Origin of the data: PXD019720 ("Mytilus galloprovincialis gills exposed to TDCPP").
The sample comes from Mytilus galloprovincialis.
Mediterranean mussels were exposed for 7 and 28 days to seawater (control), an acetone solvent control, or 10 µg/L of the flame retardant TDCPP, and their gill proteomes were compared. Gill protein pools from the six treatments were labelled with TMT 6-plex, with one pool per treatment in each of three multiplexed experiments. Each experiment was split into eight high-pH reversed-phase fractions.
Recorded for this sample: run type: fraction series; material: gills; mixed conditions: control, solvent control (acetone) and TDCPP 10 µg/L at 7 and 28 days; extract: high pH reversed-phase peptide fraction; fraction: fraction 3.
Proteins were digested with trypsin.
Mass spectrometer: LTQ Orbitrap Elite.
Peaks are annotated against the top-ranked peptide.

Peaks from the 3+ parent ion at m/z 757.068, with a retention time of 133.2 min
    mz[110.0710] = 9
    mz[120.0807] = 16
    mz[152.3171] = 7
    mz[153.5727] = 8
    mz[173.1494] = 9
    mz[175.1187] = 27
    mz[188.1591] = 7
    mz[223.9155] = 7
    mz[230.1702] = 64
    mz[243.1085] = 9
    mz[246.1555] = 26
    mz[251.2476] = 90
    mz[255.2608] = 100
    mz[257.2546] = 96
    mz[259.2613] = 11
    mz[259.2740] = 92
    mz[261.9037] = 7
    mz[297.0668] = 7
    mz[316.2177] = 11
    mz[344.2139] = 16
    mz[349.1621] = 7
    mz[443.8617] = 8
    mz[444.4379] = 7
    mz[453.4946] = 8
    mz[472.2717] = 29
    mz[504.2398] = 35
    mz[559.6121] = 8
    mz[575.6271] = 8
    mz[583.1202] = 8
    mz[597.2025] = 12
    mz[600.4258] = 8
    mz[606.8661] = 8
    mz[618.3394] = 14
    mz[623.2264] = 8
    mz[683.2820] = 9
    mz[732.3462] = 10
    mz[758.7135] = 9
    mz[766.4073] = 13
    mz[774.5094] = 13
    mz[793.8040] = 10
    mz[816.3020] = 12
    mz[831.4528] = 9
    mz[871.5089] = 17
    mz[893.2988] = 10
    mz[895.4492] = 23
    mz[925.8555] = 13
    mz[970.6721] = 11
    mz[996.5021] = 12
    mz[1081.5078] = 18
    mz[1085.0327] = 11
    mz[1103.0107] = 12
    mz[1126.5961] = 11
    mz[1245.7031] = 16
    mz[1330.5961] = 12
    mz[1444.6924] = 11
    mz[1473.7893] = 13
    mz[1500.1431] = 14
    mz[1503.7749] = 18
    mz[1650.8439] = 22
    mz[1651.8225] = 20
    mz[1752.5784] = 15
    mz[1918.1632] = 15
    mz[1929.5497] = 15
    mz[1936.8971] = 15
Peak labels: 120.0807 imm(F) | 175.1187 y1+ | 230.1702 cleaved tag | 246.1555 y2+ | 316.2177 a1+ | 344.2139 b1+ | 472.2717 b2+ | 504.2398 y4+ | 732.3462 y6+ | 766.4073 b4+ | 895.4492 b5+ | 1081.5078 b7+ | 1245.7031 y9+ | 1503.7749 y11+ | 1650.8439 y12+
Hits:
  (tmt)-NQFFEEGVK(tmt)LDEEAR: 99%
PTMs: a TMT 6/10/11-plex tag on the N-terminus and a TMT 6/10/11-plex tag on K9
Chemical formula: C95[13C]8H159N23[15N]2O32
Intensity explained: 29%
Bonds covered: 11 of 14
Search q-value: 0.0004
Taxon: Mytilus galloprovincialis
Precursor neutral mass: 2268.182 Da
Order taken from the database: V8-K9, L10-D11